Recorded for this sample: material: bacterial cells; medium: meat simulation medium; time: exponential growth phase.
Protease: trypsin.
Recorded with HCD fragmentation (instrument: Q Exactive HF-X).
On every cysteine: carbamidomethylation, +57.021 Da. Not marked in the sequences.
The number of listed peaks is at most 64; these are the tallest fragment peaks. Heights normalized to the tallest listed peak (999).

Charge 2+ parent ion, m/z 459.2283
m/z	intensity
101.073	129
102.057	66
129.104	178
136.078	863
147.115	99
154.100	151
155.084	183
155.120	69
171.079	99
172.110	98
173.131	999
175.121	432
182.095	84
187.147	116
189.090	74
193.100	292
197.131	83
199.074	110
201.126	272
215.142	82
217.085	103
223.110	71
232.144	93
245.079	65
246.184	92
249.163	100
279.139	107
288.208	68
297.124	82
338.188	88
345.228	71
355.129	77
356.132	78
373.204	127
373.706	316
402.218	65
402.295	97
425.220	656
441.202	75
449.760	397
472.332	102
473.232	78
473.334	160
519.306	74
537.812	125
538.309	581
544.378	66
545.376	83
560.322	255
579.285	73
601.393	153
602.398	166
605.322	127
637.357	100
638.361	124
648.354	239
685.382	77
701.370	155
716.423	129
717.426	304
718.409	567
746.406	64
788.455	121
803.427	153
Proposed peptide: ESYISYR
Confidence: 0.99
Formula: C41H60N10O14
Monoisotopic mass: 916.4290 Da
Mass error: +14.2 ppm
Intensity explained: 27%
Bond coverage: 5 of 6
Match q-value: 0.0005
Order not fixed by the main ion series: E1-S2
What each peak is:
101.073	129	unassigned
102.057	66	a1
129.104	178	unassigned
136.078	863	imm. Y
147.115	99	unassigned
154.100	151	unassigned
155.084	183	unassigned
155.120	69	unassigned
171.079	99	unassigned
172.110	98	unassigned
173.131	999	unassigned
175.121	432	y1
182.095	84	unassigned
187.147	116	unassigned
189.090	74	a2
193.100	292	unassigned
197.131	83	unassigned
199.074	110	b2-H2O
201.126	272	unassigned
215.142	82	unassigned
217.085	103	b2
223.110	71	unassigned
232.144	93	unassigned
245.079	65	unassigned
246.184	92	unassigned
249.163	100	unassigned
279.139	107	unassigned
288.208	68	unassigned
297.124	82	unassigned
338.188	88	y2
345.228	71	unassigned
355.129	77	unassigned
356.132	78	unassigned
373.204	127	unassigned
373.706	316	unassigned
402.218	65	unassigned
402.295	97	unassigned
425.220	656	y3
441.202	75	unassigned
449.760	397	unassigned
472.332	102	unassigned
473.232	78	unassigned
473.334	160	unassigned
519.306	74	unassigned
537.812	125	unassigned
538.309	581	y4
544.378	66	unassigned
545.376	83	unassigned
560.322	255	unassigned
579.285	73	unassigned
601.393	153	unassigned
602.398	166	unassigned
605.322	127	unassigned
637.357	100	unassigned
638.361	124	unassigned
648.354	239	unassigned
685.382	77	unassigned
701.370	155	y5
716.423	129	unassigned
717.426	304	unassigned
718.409	567	unassigned
746.406	64	unassigned
788.455	121	unassigned
803.427	153	unassigned